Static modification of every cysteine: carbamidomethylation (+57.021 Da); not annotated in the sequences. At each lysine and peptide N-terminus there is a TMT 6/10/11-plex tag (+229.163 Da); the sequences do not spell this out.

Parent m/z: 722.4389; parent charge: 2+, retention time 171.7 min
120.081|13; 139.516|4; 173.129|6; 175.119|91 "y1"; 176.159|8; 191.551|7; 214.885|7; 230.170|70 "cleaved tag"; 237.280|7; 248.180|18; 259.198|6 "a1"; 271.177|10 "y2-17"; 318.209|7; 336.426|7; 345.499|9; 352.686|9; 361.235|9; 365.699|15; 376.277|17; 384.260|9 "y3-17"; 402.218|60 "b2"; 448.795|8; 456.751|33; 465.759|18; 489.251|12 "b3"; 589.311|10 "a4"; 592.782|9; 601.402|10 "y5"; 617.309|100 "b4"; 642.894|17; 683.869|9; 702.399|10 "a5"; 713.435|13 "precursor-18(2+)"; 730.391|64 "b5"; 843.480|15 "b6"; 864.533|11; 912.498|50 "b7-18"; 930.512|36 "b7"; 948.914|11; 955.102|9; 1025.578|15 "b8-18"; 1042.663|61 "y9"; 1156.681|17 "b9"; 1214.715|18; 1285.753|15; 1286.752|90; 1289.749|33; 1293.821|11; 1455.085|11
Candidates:
1. GDSQIISLLLR [99%]
Chemical formula: C61[13C]4H115N16[15N]O19 | Intensity explained: 60% | Bonds covered: 8 of 10 | Protein match: Leucine-rich repeat serine/threonine-protein kinase 2 (LRRK2, Q5S007) | Position in protein: 782-792 | Protein's organism: Homo sapiens

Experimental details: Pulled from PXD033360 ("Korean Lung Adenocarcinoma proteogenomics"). The specimen is from Homo sapiens. Recorded for this sample: material: lung tissue; clinical group: never-smoker lung adenocarcinoma without EGFR or ALK alteration; extract: tryptic peptides, high-pH reversed-phase fraction, global proteome; fraction: 15. Digestion of the proteins employed trypsin. Mass spectrometer Q Exactive, fragmentation HCD.